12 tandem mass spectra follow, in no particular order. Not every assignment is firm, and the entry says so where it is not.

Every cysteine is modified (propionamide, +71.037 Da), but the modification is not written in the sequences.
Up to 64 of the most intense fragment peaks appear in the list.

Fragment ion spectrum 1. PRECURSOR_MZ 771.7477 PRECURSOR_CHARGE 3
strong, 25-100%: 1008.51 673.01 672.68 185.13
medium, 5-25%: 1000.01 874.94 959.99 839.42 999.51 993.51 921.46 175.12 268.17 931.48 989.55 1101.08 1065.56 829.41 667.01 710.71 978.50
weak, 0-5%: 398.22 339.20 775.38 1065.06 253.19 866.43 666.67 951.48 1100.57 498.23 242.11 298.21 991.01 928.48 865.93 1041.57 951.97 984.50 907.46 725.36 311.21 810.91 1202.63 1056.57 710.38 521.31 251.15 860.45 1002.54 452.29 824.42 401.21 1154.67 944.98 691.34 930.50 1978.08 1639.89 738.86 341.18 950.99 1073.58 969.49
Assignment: no confident match

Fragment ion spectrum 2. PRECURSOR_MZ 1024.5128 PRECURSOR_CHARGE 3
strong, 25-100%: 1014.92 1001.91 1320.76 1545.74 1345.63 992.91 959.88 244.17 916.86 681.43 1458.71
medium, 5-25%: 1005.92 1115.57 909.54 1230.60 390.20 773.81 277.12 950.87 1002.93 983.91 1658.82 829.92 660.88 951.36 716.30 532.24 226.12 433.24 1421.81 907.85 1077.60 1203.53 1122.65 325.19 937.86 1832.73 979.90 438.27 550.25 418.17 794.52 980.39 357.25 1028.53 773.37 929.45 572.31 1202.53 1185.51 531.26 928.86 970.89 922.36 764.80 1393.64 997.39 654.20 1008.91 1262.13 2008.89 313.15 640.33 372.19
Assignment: FSNSIPQSQTGN(+0.98)SETATPTNVDLPQVIPK [0.60]; alternatively FSNSIPQ(+0.98)SQTGNSETATPTNVDLPQVIPK [0.10]; alternatively FSNSIPQSQ(+0.98)TGNSETATPTNVDLPQVIPK [0.10]
These differ only in where the modification sits.
Species: Homo sapiens
Assigned peaks, taking the likeliest candidate: 244.17 -> y2, 313.15 -> int(PQS), 325.19 -> int(PQV), 357.25 -> y3, 418.17 -> b4-H2O, 438.27 -> int(LPQV), 531.26 -> b5-H2O, 532.24 -> b5-NH3, 640.33 -> int(PTNVDL), 660.88 -> y12++, 681.43 -> y6, 794.52 -> y7, 909.54 -> y8, 1122.65 -> y10, 1262.13 -> y24++, 1320.76 -> y12, 1421.81 -> y13

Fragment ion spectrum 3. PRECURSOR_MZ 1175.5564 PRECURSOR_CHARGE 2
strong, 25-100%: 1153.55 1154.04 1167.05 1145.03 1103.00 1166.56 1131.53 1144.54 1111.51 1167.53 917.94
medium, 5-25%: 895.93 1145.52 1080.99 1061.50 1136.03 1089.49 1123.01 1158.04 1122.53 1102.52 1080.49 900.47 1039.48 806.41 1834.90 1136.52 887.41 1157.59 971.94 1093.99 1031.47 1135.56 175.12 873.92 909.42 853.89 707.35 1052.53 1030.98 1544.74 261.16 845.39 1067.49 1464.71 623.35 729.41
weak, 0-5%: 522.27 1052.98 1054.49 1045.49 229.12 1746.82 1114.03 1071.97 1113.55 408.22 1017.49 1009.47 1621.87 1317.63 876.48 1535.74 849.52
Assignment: unassigned

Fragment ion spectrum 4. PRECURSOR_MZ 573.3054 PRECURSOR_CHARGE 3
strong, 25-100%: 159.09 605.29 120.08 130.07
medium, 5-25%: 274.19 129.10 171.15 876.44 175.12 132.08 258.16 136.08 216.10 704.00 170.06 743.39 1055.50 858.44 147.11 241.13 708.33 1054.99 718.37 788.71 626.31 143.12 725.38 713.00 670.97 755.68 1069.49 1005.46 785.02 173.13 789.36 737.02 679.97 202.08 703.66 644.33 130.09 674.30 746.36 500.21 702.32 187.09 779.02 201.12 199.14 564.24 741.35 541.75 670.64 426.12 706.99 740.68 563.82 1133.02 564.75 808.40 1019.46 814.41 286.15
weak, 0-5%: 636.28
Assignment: EN(+0.98)KTAVVVGTITDDVR [0.90]
Calculated mass: 1716.8894 Da; Error: +2.9 ppm; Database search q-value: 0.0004; Species: Homo sapiens; Residues the ladder does not order: E1-V6, G9-T10, T12-D14
Assigned peaks: 175.12 -> y1, 274.19 -> y2, 605.29 -> y5, 626.31 -> b6-H2O, 644.33 -> b6, 718.37 -> y6, 725.38 -> b7-H2O, 743.39 -> b7, 858.44 -> y8-H2O, 876.44 -> y8

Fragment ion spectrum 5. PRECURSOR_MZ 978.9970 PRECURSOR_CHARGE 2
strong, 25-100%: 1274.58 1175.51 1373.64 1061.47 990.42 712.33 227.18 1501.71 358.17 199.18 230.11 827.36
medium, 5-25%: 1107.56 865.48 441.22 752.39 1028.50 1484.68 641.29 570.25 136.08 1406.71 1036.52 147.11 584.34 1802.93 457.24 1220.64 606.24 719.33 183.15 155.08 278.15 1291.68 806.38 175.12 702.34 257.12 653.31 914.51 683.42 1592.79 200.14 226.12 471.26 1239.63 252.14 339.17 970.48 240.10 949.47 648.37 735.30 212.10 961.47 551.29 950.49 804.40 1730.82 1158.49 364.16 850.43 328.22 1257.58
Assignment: none found

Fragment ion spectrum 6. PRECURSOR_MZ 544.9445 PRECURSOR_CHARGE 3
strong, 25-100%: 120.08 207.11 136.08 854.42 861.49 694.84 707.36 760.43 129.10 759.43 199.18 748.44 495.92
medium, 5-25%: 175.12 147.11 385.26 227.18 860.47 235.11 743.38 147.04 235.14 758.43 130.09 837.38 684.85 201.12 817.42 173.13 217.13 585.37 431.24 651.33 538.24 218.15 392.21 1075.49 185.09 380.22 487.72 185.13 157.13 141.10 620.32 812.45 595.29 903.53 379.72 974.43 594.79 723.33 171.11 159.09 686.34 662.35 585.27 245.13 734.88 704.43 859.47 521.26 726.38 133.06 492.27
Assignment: FPSLLTHNENM(+31.99)VAK [0.85]
Calculated mass: 1631.7977 Da; Error: +8.5 ppm; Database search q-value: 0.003; Species: Homo sapiens; Residues the ladder does not order: E9-V12
Assigned peaks: 120.08 -> Imm-F, 129.10 -> y1-H2O, 130.09 -> y1-NH3, 147.11 -> y1, 201.12 -> y2-NH3, 217.13 -> a2, 218.15 -> y2, 245.13 -> b2, 487.72 -> y8++, 495.92 -> y13+++, 538.24 -> y9++, 594.79 -> y10++, 595.29 -> y10++ iso1, 651.33 -> y11++, 686.34 -> y12-NH3++, 694.84 -> y12++, 723.33 -> y6, 743.38 -> y13++, 837.38 -> y7, 974.43 -> y8, 1075.49 -> y9

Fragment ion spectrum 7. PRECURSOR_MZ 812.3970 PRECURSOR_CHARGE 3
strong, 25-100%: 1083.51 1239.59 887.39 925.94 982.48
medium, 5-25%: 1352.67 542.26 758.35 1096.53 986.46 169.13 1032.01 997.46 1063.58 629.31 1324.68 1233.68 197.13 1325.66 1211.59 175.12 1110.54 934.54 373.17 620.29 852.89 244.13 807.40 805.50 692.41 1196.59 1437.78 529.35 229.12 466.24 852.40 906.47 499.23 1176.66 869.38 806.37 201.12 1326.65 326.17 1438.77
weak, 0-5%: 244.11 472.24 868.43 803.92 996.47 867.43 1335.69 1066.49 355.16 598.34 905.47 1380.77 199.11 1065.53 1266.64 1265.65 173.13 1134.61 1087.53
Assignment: SGVEVLFNELEIPVEEYSFGR + a sodium ion in place of a proton (+21.982 Da) (site open) [0.90]
Species: Homo sapiens
Assigned peaks: 169.13 -> int(PV-CO), 175.12 -> y1, 197.13 -> int(PV), 201.12 -> int(VE-CO), 229.12 -> int(VE), 244.13 -> b3, 326.17 -> int(PVE), 355.16 -> b4-H2O, 373.17 -> b4, 466.24 -> y4, 472.24 -> b5, 542.26 -> y9++, 629.31 -> y5, 758.35 -> y6, 852.40 -> y14++, 852.89 -> y14++ iso1, 869.38 -> y7-H2O, 887.39 -> y7, 925.94 -> y15++, 982.48 -> y16++, 986.46 -> y8, 997.46 -> b9, 1032.01 -> y17++, 1066.49 -> y9-NH3, 1083.51 -> y9, 1087.53 -> y18-H2O++, 1096.53 -> y18++, 1110.54 -> b10, 1196.59 -> y10, 1211.59 -> a11, 1239.59 -> b11, 1324.68 -> a12, 1352.67 -> b12

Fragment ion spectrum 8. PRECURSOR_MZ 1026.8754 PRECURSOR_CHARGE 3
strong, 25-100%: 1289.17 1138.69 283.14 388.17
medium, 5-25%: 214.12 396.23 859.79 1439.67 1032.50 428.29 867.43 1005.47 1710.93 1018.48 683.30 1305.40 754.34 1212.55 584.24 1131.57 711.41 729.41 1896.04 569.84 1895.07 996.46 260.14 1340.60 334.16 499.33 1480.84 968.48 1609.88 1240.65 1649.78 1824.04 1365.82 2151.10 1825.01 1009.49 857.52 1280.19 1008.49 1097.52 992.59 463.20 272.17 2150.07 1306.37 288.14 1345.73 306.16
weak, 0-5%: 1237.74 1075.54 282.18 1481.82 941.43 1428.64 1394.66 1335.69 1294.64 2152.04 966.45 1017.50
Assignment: NVCLPPEMEVALTEDQVPALKTEAPLAK selected as M+1 [0.99]
Calculated mass: 3076.5825 Da; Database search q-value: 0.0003; Species: Homo sapiens; Residues the ladder does not order: N1-V2, P6-V10, A11-L12, Q16-V17, P18-L20, T22-E23, P25-K28
Assigned peaks: 214.12 -> b2, 260.14 -> int(CL-CO), 282.18 -> int(PAL), 288.14 -> int(CL), 388.17 -> b3, 396.23 -> int(QVPA), 428.29 -> y4, 499.33 -> y5, 569.84 -> y11++, 584.24 -> int(PPEME), 683.30 -> int(PPEMEV), 711.41 -> y7-H2O, 729.41 -> y7, 857.52 -> y8, 1138.69 -> y11, 1240.65 -> y23++, 1280.19 -> y24-H2O++, 1289.17 -> y24++, 1345.73 -> y25++, 1365.82 -> y13, 1480.84 -> y14, 1609.88 -> y15, 1710.93 -> y16, 1895.07 -> y18

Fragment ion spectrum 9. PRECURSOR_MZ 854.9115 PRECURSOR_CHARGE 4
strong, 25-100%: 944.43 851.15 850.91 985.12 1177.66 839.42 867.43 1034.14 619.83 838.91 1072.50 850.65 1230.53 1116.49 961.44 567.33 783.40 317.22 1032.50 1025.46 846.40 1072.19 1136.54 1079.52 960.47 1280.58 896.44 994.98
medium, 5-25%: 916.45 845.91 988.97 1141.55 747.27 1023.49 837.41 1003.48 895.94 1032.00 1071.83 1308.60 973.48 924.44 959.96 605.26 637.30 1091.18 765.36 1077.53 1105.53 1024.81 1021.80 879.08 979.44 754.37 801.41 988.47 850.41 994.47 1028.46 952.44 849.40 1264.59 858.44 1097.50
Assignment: no confident match

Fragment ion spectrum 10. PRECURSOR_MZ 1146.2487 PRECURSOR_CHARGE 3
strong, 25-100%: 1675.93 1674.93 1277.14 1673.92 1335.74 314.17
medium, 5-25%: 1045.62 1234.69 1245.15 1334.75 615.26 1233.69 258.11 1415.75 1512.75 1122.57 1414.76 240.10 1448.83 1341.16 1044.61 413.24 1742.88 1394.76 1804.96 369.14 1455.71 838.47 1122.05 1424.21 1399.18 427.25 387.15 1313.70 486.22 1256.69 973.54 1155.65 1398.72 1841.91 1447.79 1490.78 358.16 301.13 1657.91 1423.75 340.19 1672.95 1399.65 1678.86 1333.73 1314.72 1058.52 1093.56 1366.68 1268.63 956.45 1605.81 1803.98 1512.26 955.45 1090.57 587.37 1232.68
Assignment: VDVVLNDGAPNVGASWVHDAYSQAHLTLM(+15.99)ALR selected as M+1 [0.85]
Calculated mass: 3434.7041 Da; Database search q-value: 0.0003; Species: Homo sapiens; Residues the ladder does not order: V1-V3, N6-D7, G8-A9, P10-V12, A14-W16, A20-Y21, S22-R32
Assigned peaks: 314.17 -> b3, 413.24 -> b4, 1093.56 -> y19++, 1122.05 -> y20++, 1245.15 -> y23-CH4SO++, 1256.69 -> y11, 1268.63 -> y23-NH3++, 1277.14 -> y23++, 1341.16 -> y25++, 1455.71 -> y27++, 1490.78 -> y13, 1512.26 -> y28++, 1605.81 -> y14, 1742.88 -> y15, 1841.91 -> y16

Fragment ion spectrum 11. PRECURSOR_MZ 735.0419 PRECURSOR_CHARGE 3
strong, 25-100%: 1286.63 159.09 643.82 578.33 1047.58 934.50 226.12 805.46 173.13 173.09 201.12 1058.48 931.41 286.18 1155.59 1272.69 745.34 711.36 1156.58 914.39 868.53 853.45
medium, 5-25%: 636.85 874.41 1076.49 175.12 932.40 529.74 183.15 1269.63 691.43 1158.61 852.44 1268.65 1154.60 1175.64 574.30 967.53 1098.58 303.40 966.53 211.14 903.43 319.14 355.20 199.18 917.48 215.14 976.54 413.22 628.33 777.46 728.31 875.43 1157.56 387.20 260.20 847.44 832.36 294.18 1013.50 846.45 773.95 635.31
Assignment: VN(+0.98)ESSLNWPQLENIGNFIK [0.80]; alternatively VNESSLN(+0.98)WPQLENIGNFIK [0.15]
These differ only in where the modification sits.
Species: Homo sapiens
Assigned peaks, taking the likeliest candidate: 159.09 -> Imm-W, 260.20 -> y2, 319.14 -> int(GNF), 578.33 -> y5, 628.33 -> y11-NH3++, 636.85 -> y11++, 691.43 -> y6, 728.31 -> b7-NH3, 745.34 -> b7, 805.46 -> y7, 903.43 -> a8, 914.39 -> b8-NH3, 917.48 -> y8-NH3, 931.41 -> b8, 934.50 -> y8, 1047.58 -> y9, 1158.61 -> y10-NH3, 1175.64 -> y10, 1269.63 -> b11, 1272.69 -> y11

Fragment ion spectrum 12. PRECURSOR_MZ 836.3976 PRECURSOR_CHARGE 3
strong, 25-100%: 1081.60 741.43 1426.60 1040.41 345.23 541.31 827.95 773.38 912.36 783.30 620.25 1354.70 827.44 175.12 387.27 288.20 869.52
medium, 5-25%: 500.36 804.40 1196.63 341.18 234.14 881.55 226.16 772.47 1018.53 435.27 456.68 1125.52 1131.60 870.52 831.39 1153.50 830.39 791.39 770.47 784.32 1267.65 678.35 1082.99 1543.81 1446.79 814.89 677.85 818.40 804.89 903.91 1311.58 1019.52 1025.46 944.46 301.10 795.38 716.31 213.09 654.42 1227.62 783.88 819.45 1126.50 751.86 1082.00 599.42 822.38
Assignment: M(+15.99)QAYQYE(-18.01)QISADPDKPLADGIR [0.40]
Assigned peaks: 175.12 -> y1, 213.09 -> int(DP), 226.16 -> int(KP), 288.20 -> y2, 341.18 -> int(PDK), 345.23 -> y3, 435.27 -> y8++, 541.31 -> y10++, 620.25 -> b5-H2O, 677.85 -> y13++, 678.35 -> y13++ iso1, 741.43 -> y7, 783.30 -> b6-H2O, 830.39 -> precursor-H2O+++, 869.52 -> y8, 912.36 -> b7, 1040.41 -> b8, 1081.60 -> y10, 1082.00 -> b19++, 1153.50 -> b9, 1196.63 -> y11, 1267.65 -> y12, 1311.58 -> b11, 1354.70 -> y13, 1426.60 -> b12

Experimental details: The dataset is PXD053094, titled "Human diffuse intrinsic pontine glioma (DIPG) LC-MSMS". Source organism: Homo sapiens. Experimental condition: material: anti-Flag immunoprecipitate from whole-cell lysate; extract: Flag affinity pull-down, SDS-PAGE gel bands. The protein sample was treated with trypsin for digestion. Measured on Q Exactive HF (HCD).